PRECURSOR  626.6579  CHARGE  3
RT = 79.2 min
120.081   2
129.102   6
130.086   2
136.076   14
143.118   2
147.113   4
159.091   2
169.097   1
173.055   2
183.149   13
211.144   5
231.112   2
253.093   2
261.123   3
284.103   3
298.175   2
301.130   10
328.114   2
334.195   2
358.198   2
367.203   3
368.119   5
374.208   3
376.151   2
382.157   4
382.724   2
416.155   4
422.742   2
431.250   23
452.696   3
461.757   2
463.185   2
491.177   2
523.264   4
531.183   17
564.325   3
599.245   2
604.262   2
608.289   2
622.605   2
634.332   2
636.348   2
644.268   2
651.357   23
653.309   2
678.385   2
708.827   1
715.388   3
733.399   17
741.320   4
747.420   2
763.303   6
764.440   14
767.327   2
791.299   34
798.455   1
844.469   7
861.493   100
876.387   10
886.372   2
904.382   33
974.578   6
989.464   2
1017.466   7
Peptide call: YHDDPYLIPLSNFRK [99%]
Modified residues: none | Formula: C88H128N22O24 | Calculated mass: 1876.9472 Da | Precursor mass error: +2.5 ppm | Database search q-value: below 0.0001 | Species: Trichoplusia ni | Precursor neutral mass: 1876.952 Da | Residues the ladder does not order: Y1-H2, P5-Y6, N12-R14
Assigned peaks:
Imm-F 120.08
y1-H2O 129.10
y1-NH3 130.09
Imm-Y 136.08
y1 147.11
internal IP-CO 183.15
internal IP 211.14
internal HD 253.09
internal PY 261.12
internal PLS 298.18
b2 301.13
internal DDP 328.11
internal HDD 368.12
y6-NH3^2+ 374.21
internal DPY 376.15
y6^2+ 382.72
b3 416.16
y7^2+ 431.25
b7^2+ 452.70
internal DDPY 491.18
b4 531.18
y4 564.33
y5-NH3 634.33
y5 651.36
internal PLSNFR 715.39
y6-NH3 747.42
a6 763.30
y6 764.44
b6 791.30
y7-NH3 844.47
y7 861.49
a7 876.39
b7-H2O 886.37
b7 904.38
y8 974.58
b8 1017.47

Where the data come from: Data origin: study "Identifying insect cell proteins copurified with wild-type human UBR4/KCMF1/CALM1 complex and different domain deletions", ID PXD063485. Organism of origin: Trichoplusia ni. Conditions of this sample: strain: High Five cells; material: purified recombinant human UBR4/KCMF1/CALM1 complex with copurified insect proteins; extract: HisTrap affinity and size-exclusion purification. The protein sample was treated with trypsin for digestion. Note that the data were acquired on Orbitrap Exploris 480 with HCD fragmentation.